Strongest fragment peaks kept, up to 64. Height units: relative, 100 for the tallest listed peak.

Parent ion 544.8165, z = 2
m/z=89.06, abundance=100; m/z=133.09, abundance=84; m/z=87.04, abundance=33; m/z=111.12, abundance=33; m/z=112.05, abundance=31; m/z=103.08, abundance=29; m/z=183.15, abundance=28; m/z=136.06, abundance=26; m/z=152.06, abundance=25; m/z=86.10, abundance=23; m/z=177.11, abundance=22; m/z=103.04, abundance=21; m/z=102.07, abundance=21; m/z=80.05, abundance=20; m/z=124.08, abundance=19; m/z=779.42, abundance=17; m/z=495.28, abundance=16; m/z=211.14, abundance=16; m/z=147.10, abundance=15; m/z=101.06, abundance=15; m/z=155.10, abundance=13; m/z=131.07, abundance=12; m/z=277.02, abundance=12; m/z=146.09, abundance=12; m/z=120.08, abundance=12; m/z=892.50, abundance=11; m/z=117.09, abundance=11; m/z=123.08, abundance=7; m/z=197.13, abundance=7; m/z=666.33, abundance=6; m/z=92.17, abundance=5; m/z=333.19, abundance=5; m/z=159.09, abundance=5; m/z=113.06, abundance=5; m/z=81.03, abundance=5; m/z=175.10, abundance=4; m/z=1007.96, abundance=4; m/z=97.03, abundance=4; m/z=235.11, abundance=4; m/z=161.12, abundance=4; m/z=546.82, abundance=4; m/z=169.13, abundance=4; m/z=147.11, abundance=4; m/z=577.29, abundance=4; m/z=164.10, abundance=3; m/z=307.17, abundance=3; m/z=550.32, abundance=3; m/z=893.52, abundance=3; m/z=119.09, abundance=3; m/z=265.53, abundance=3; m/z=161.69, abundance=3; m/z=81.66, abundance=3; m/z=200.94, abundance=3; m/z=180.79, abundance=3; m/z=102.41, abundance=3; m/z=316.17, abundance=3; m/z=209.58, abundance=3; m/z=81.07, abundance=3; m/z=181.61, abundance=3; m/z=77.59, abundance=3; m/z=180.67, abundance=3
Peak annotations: 147.11 = y1, 333.19 = y2, 666.33 = y4, 779.42 = y5, 892.50 = y6, 495.28 = y7 2+, 197.13 = b2, 169.13 = a2, 86.10 = immonium L/I, 120.08 = immonium F, 159.09 = immonium W
Potential peptides:
- VPILFWWK, probability 90%
Formula: C59H81N11O9; Precursor error: -3.1 ppm; Share of listed intensity explained: 14%; Bond coverage: 6 of 7; Source protein: Alkaline phosphatase (CCNA_02545, A0A0H3CCE1); Position in protein: 505-512; Protein's organism: Caulobacter vibrioides; Observed mass: 1087.618 Da; Stretches of unproven order: F5-W6

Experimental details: The biological source of the sample is Caulobacter vibrioides NA1000. Sample details: strain: NA1000; material: cells; genotype: wild type; time: exponential phase; medium: PYE; extract: SCX fraction, IMAC phosphopeptide enrichment. Digestion of the proteins employed trypsin. For these measurements the instrument was Q Exactive and fragmentation was done by HCD.